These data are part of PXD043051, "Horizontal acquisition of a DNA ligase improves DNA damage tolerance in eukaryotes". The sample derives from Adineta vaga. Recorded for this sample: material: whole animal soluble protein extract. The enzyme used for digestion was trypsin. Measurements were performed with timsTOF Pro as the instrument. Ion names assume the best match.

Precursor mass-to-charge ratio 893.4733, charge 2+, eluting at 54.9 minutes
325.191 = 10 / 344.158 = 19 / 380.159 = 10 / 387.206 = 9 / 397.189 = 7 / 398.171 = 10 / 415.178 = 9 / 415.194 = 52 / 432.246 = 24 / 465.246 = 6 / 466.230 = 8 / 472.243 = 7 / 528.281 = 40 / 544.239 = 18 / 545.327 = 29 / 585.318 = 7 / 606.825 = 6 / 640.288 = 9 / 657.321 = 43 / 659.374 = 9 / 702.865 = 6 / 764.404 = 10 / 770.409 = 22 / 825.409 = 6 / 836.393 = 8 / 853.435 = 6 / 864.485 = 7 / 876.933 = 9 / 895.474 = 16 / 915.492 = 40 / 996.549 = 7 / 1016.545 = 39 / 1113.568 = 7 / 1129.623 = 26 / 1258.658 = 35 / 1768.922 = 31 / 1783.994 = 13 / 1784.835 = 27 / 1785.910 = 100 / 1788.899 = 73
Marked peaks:
m/z 432.246: y4
m/z 545.327: y5
m/z 915.492: y8
m/z 1016.545: y9
m/z 1129.623: y10
m/z 1258.658: y11
m/z 344.158: b4
m/z 415.194: b5
m/z 528.281: b6
m/z 657.321: b7
m/z 770.409: b8
m/z 1113.568: b11
m/z 397.189: b5-H2O
m/z 398.171: b5-NH3
m/z 640.288: b7-NH3
m/z 853.435: b9-H2O
Proposed sequence: SGQAAIELTNQQLGDLK
Estimated confidence: 99%
Mods: none | Error: +2.9 ppm | Explained intensity: 50% | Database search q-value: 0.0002 | Order not shown by the fragments: S1-A4, N10-Q11, G14-K17